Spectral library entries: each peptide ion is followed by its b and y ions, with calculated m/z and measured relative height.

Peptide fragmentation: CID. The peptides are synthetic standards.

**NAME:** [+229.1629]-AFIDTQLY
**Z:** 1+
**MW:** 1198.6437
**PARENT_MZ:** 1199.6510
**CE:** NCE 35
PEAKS
(448.276, 0.120) (b2);
(561.360, 0.140) (b3);
(676.387, 0.770) (b4);
(777.434, 0.170) (b5);
(899.451, 0.010) (y7);
(905.493, 0.820) (b6);
(1018.577, 1.000) (b7)

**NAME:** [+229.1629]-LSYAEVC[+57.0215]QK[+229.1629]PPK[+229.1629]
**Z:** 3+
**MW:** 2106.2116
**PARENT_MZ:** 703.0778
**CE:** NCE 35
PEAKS
(343.254, 0.080) (b1);
(376.276, 0.360) (y1);
(430.286, 0.050) (b2);
(464.323, 0.060) (y4^2);
(473.328, 0.110) (y2);
(528.352, 0.040) (y5^2);
(570.381, 0.620) (y3);
(593.350, 0.060) (b3);
(608.368, 0.120) (y6^2);
(657.902, 0.260) (y7^2);
(664.387, 0.080) (b4);
(722.423, 0.050) (y8^2);
(757.942, 0.070) (y9^2);
(769.426, 1.000) (b9^2);
(793.429, 0.180) (b5);
(817.952, 0.030) (b10^2);
(839.474, 0.110) (y10^2);
(882.990, 0.370) (y11^2);
(892.498, 0.110) (b6);
(927.639, 0.070) (y4);
(1052.528, 0.050) (b7);
(1055.698, 0.010) (y5);
(1180.587, 0.050) (b8);
(1215.728, 0.020) (y6);
(1537.845, 0.030) (b9)

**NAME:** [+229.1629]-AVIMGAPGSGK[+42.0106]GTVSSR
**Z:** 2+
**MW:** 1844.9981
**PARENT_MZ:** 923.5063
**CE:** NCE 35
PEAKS
(301.207, 0.200) (b1);
(349.183, 0.030) (y3);
(400.276, 0.370) (b2);
(417.227, 0.040) (y8^2);
(448.251, 0.070) (y4);
(460.743, 0.010) (y9^2);
(489.254, 0.070) (y10^2);
(513.360, 0.330) (b3);
(537.781, 0.020) (y11^2);
(549.299, 0.040) (y5);
(573.299, 0.050) (y12^2);
(601.810, 0.090) (y13^2);
(606.321, 0.070) (y6);
(620.850, 0.220) (b11^2);
(644.400, 0.340) (b4);
(649.360, 0.050) (b12^2);
(667.330, 0.040) (y14^2);
(699.884, 0.110) (b13^2);
(701.422, 0.420) (b5);
(723.872, 0.080) (y15^2);
(749.418, 0.180) (b14^2);
(772.459, 0.730) (b6);
(773.406, 0.200) (y16^2);
(776.426, 0.100) (y7);
(792.935, 0.150) (b15^2);
(833.448, 0.210) (y8);
(836.451, 0.100) (b16^2);
(869.512, 0.330) (b7);
(977.501, 0.110) (y10);
(1013.565, 0.100) (b9);
(1070.587, 0.160) (b10);
(1074.554, 1.000) (y11);
(1145.591, 0.210) (y12);
(1202.612, 0.600) (y13);
(1240.692, 0.080) (b11);
(1297.714, 0.180) (b12);
(1333.653, 0.420) (y14);
(1398.761, 0.040) (b13);
(1446.737, 0.270) (y15);
(1497.830, 0.030) (b14);
(1545.805, 0.170) (y16);
(1584.862, 0.020) (b15);
(1671.894, 0.090) (b16)

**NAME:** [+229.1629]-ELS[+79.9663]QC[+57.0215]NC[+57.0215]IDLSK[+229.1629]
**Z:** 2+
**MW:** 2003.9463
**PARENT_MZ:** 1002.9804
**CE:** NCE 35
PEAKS
(359.213, 0.180) (b1);
(376.276, 0.340) (y1);
(463.308, 0.230) (y2);
(472.297, 0.200) (b2);
(539.792, 0.020) (y7^2);
(576.392, 1.000) (y3);
(619.807, 0.020) (y8^2);
(639.295, 0.020) (b3);
(683.836, 0.020) (y9^2);
(691.419, 0.290) (y4);
(767.354, 0.020) (b4);
(804.503, 0.130) (y5);
(823.878, 0.030) (y11^2);
(927.384, 0.110) (b5);
(964.534, 0.220) (y6);
(1041.427, 0.100) (b6);
(1078.576, 0.180) (y7);
(1201.458, 0.050) (b7);
(1238.607, 0.150) (y8);
(1314.542, 0.120) (b8);
(1366.666, 0.240) (y9);
(1429.569, 0.390) (b9);
(1533.664, 0.080) (y10);
(1542.653, 0.080) (b10);
(1629.685, 0.020) (b11);
(1646.748, 0.040) (y11)

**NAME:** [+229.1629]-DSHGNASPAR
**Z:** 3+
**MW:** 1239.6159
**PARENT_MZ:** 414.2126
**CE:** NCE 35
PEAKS
(172.108, 0.060) (y3^2);
(175.119, 0.110) (y1);
(246.156, 0.020) (y2);
(285.148, 1.000) (b3^2);
(308.164, 0.020) (y6^2);
(313.658, 0.640) (b4^2);
(336.675, 0.260) (y7^2);
(343.209, 0.440) (y3);
(345.197, 0.700) (b1);
(370.680, 0.970) (b5^2);
(406.198, 0.600) (b6^2);
(430.241, 0.550) (y4);
(432.229, 0.280) (b2);
(448.720, 0.760) (y9^2);
(449.714, 0.330) (b7^2);
(498.241, 0.040) (b8^2);
(501.278, 0.520) (y5);
(533.759, 0.220) (b9^2);
(569.288, 0.230) (b3);
(615.321, 0.380) (y6);
(626.310, 0.050) (b4);
(672.342, 0.590) (y7)

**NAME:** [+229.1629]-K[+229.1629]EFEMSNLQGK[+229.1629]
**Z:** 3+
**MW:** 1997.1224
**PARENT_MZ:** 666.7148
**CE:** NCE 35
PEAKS
(294.218, 0.040) (b1^2);
(337.724, 0.040) (y4^2);
(358.739, 0.340) (b2^2);
(376.276, 0.270) (y1);
(394.745, 0.010) (y5^2);
(432.273, 0.200) (b3^2);
(433.297, 1.000) (y2);
(438.261, 0.020) (y6^2);
(496.794, 0.870) (b4^2);
(503.781, 0.040) (y7^2);
(561.356, 0.980) (y3);
(562.315, 0.730) (b5^2);
(587.428, 0.060) (b1);
(605.831, 0.600) (b6^2);
(641.837, 0.050) (y9^2);
(662.852, 0.010) (b7^2);
(674.440, 0.260) (y4);
(706.358, 0.060) (y10^2);
(716.471, 0.070) (b2);
(719.394, 0.970) (b8^2);
(783.424, 0.920) (b9^2);
(788.483, 0.190) (y5);
(863.539, 0.020) (b3);
(875.515, 0.240) (y6);
(992.582, 0.050) (b4);
(1006.555, 0.130) (y7);
(1123.622, 0.030) (b5);
(1135.598, 0.050) (y8);
(1210.654, 0.050) (b6);
(1282.666, 0.060) (y9);
(1324.697, 0.050) (b7);
(1411.709, 0.010) (y10);
(1437.781, 0.040) (b8)

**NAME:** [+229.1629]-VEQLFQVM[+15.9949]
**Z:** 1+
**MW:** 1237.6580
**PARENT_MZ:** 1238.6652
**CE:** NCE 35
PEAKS
(458.281, 0.040) (b2);
(586.340, 0.110) (b3);
(699.424, 0.180) (b4);
(846.492, 0.260) (b5);
(974.551, 0.600) (b6);
(1073.619, 1.000) (b7)

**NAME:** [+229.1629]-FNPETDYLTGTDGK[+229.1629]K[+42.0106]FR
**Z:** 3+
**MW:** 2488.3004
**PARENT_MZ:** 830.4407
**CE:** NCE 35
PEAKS
(322.187, 0.020) (y2);
(377.239, 0.120) (b1);
(425.279, 0.010) (y4^2);
(453.790, 0.790) (y5^2);
(491.282, 0.200) (b2);
(492.293, 0.100) (y3);
(511.303, 0.030) (y6^2);
(561.827, 0.020) (y7^2);
(588.334, 0.010) (b3);
(590.338, 0.100) (y8^2);
(640.862, 0.110) (y9^2);
(697.404, 0.070) (y10^2);
(717.377, 0.130) (b4);
(778.935, 1.000) (y11^2);
(818.425, 0.120) (b5);
(836.449, 0.010) (y12^2);
(849.551, 0.020) (y4);
(886.973, 0.180) (y13^2);
(906.572, 0.170) (y5);
(933.452, 0.590) (b6);
(951.494, 0.020) (y14^2);
(999.515, 0.030) (b14^2);
(1000.020, 0.480) (y15^2);
(1021.599, 0.040) (y6);
(1057.042, 0.260) (y16^2);
(1084.567, 0.060) (b15^2);
(1096.515, 0.120) (b7);
(1122.647, 0.040) (y7);
(1158.102, 0.160) (b16^2);
(1179.668, 0.080) (y8);
(1209.599, 0.070) (b8);
(1280.716, 0.100) (y9);
(1310.647, 0.030) (b9);
(1393.800, 0.020) (y10);
(1556.863, 0.020) (y11);
(1583.743, 0.200) (b12)

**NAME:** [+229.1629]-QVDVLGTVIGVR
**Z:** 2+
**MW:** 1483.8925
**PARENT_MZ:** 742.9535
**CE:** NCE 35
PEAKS
(331.209, 0.040) (y3);
(358.229, 0.300) (b1);
(444.293, 0.030) (y4);
(457.297, 0.140) (b2);
(543.361, 0.030) (y5);
(572.324, 1.000) (b3);
(644.409, 0.040) (y6);
(671.393, 0.230) (b4);
(701.430, 0.200) (y7);
(784.477, 0.160) (b5);
(814.515, 0.190) (y8);
(841.498, 0.050) (b6);
(913.583, 0.910) (y9);
(942.546, 0.070) (b7);
(1028.610, 0.300) (y10);
(1041.614, 0.090) (b8);
(1127.678, 0.330) (y11);
(1154.698, 0.100) (b9);
(1211.720, 0.060) (b10);
(1310.788, 0.070) (b11)

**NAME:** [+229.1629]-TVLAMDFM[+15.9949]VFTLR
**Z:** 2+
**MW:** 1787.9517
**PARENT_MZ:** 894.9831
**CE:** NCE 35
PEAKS
(288.203, 0.029) (y2);
(331.218, 0.290) (b1);
(389.251, 0.058) (y3);
(430.286, 0.522) (b2);
(465.249, 0.014) (y7^2);
(536.319, 0.159) (y4);
(543.370, 0.623) (b3);
(588.283, 0.072) (y9^2);
(614.407, 0.551) (b4);
(623.802, 0.029) (y10^2);
(635.388, 0.130) (y5);
(680.344, 0.029) (y11^2);
(729.878, 0.174) (y12^2);
(745.448, 0.304) (b5);
(782.423, 0.116) (y6);
(860.475, 1.000) (b6);
(929.491, 0.551) (y7);
(1007.543, 0.174) (b7);
(1044.518, 0.174) (y8);
(1154.579, 0.174) (b8);
(1175.559, 0.232) (y9);
(1246.596, 0.478) (y10);
(1253.647, 0.174) (b9);
(1359.680, 0.319) (y11);
(1400.716, 0.101) (b10);
(1458.748, 0.246) (y12);
(1501.763, 0.029) (b11);
(1614.847, 0.043) (b12)

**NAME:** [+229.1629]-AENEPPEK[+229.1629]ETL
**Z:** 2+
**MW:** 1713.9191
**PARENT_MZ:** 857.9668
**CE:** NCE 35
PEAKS
(301.207, 0.050) (b1);
(430.250, 0.130) (b2);
(521.803, 0.030) (y7^2);
(544.293, 0.170) (b3);
(673.335, 0.790) (b4);
(677.374, 0.100) (b8^2);
(719.450, 0.190) (y4);
(741.896, 0.410) (b9^2);
(770.388, 0.170) (b5);
(792.419, 0.250) (b10^2);
(848.493, 0.110) (y5);
(945.545, 0.090) (y6);
(996.484, 0.130) (b7);
(1042.598, 1.000) (y7);
(1171.641, 0.050) (y8);
(1285.684, 0.120) (y9);
(1414.726, 0.050) (y10)